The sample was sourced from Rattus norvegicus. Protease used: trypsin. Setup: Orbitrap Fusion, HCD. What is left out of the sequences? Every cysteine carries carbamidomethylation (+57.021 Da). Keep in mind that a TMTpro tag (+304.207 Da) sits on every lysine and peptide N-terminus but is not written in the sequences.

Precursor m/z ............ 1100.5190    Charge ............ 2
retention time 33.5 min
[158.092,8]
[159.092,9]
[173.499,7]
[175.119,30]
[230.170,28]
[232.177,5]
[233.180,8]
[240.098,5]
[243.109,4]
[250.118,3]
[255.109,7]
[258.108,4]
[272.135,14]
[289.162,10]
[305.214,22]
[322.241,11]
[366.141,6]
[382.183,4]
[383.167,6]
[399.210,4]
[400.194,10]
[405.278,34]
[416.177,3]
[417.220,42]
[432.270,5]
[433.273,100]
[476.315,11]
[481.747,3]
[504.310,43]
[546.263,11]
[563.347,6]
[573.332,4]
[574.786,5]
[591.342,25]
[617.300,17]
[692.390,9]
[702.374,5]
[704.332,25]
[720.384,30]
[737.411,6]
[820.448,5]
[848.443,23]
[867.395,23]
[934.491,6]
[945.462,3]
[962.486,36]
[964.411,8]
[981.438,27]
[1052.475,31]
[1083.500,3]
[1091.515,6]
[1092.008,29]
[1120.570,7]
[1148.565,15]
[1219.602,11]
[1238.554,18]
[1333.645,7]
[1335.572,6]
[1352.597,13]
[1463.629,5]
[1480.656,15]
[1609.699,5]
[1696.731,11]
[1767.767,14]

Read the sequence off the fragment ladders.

For the precursor at m/z 1100.5190 in charge state 2+, the neutral mass is 2199.023 Da.

The y-ion series, read from the C-terminus, with a start of 19.018 (water plus a proton):
y1 175.119: +156.101 = R
y2 289.162: +114.043 = N
y3 417.220: +128.058 = Q
y4 546.263: +129.043 = E
y5 617.300: +71.037 = A
y6 704.332: +87.032 = S
y7 867.395: +163.063 = Y
y8 981.438: +114.043 = N
y9 1052.475: +71.037 = A
y10 1238.554: +186.079 = W
y11 1352.597: +114.043 = N
y12 1480.656: +128.059 = Q
y13 1609.699: +129.043 = E
y14 1696.731: +87.032 = S
y15 1767.767: +71.036 = A
From the last y ion up to MH+: 432.26 = Q with the terminal +304.21

b series, N-terminal end first, starting from the mass of a proton (1.007):
b1 433.273: +432.266 = Q with the terminal +304.21
b2 504.310: +71.037 = A
b3 591.342: +87.032 = S
b4 720.384: +129.042 = E
b5 848.443: +128.059 = Q
b6 962.486: +114.043 = N
b7 1148.565: +186.079 = W
b8 1219.602: +71.037 = A
b9 1333.645: +114.043 = N

Matched peptide: QASEQNWANYSAEQNR. Calculated mass: 2199.027 Da.

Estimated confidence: 0.99
Fragment assignments: 158.092 = y1-NH3, 159.092 = imm. W, 175.119 = y1, 240.098 = internal EQ-H2O, 243.109 = internal QN, 258.108 = internal EQ, 272.135 = y2-NH3, 289.162 = y2, 305.214 = whole tag, 399.210 = y3-H2O, 400.194 = y3-NH3, 405.278 = a1, 416.177 = internal ASEQ, 417.220 = y3, 433.273 = b1, 476.315 = a2, 504.310 = b2, 546.263 = y4, 563.347 = a3, 573.332 = b3-H2O, 591.342 = b3, 617.300 = y5, 692.390 = a4, 702.374 = b4-H2O, 704.332 = y6, 720.384 = b4, 820.448 = a5, 848.443 = b5, 867.395 = y7, 934.491 = a6, 945.462 = b6-NH3, 962.486 = b6, 964.411 = y8-NH3, 981.438 = y8, 1052.475 = y9, 1091.515 = parent-H2O 2+, 1092.008 = parent-NH3 2+, 1120.570 = a7, 1148.565 = b7, 1219.602 = b8, 1238.554 = y10, 1333.645 = b9, 1335.572 = y11-NH3, 1352.597 = y11, 1463.629 = y12-NH3, 1480.656 = y12, 1609.699 = y13, 1696.731 = y14, 1767.767 = y15